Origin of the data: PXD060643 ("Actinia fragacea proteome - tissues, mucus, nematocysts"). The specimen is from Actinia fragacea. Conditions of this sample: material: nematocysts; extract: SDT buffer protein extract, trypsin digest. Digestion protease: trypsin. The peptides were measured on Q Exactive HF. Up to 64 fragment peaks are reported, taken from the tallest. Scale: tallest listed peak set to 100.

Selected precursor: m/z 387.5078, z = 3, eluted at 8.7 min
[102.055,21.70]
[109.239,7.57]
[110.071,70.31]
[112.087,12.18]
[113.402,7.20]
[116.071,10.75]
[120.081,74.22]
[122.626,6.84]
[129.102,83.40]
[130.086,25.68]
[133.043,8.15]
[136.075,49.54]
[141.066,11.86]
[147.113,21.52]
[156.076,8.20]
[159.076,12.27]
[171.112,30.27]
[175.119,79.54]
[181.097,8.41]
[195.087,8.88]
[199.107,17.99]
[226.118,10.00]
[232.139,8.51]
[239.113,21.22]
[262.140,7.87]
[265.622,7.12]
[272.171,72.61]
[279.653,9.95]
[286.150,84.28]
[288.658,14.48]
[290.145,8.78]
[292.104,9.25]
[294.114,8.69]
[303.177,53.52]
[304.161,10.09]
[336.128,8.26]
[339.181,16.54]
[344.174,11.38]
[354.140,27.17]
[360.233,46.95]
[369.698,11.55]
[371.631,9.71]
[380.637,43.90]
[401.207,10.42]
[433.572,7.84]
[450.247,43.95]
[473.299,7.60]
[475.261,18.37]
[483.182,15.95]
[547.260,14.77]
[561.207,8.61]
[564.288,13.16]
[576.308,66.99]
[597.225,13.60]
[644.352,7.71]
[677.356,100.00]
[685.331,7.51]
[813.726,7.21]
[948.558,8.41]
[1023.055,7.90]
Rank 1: HTDENNFQR
Estimated probability: 0.99
Other possibilities: none
Modifications: none | Chemical formula: C47H69N17O18 | Calculated monoisotopic mass: 1159.5006 Da | Matched intensity: 39% | Cleavages seen: 7 of 8 | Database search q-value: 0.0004 | Residues whose order the peaks leave open: H1-T2
Peak assignments:
- 175.119: y1
- 303.177: y2
- 450.247: y3
- 564.288: y4
- 239.113: b2
- 354.140: b3
- 483.182: b4
- 597.225: b5
- 286.150: y2-NH3
- 547.260: y4-NH3
- 336.128: b3-H2O
- 102.055: imm(E)
- 110.071: imm(H)
- 112.087: imm(R-NH3)
- 120.081: imm(F)